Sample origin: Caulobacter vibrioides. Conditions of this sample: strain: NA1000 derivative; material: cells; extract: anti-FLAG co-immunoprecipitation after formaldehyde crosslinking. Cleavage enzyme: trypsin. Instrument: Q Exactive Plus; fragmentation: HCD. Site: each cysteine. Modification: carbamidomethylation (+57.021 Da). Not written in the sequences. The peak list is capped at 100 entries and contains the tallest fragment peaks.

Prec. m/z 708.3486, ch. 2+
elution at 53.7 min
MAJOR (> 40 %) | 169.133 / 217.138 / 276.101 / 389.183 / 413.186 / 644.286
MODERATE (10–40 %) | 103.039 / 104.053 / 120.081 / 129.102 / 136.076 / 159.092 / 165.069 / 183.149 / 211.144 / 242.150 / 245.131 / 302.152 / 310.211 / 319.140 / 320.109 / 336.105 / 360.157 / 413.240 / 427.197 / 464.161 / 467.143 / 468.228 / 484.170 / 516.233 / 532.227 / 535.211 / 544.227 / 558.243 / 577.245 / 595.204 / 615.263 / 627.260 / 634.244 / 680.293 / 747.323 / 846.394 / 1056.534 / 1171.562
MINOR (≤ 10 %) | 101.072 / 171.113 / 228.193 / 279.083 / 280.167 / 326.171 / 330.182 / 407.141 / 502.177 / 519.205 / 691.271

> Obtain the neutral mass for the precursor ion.
Computed: 1414.683 Da. Method: (m/z − 1.00728) × 2.

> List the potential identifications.
IMDPLVIGEEHY
Confidence in the match: confident
Lower-ranked matches: none

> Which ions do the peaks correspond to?
immonium M at 104.053, immonium Y at 136.076, a2 at 217.138, b2 at 245.131, int(PLV) at 310.211, y2 at 319.140, int(DPL) at 326.171, b3 at 360.157, y5 at 634.244, y6 at 747.323, y7 at 846.394, y9 at 1056.534, y10 at 1171.562

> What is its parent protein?
ATP synthase subunit beta (atpD, Q9A2V9), residues 419 to 430.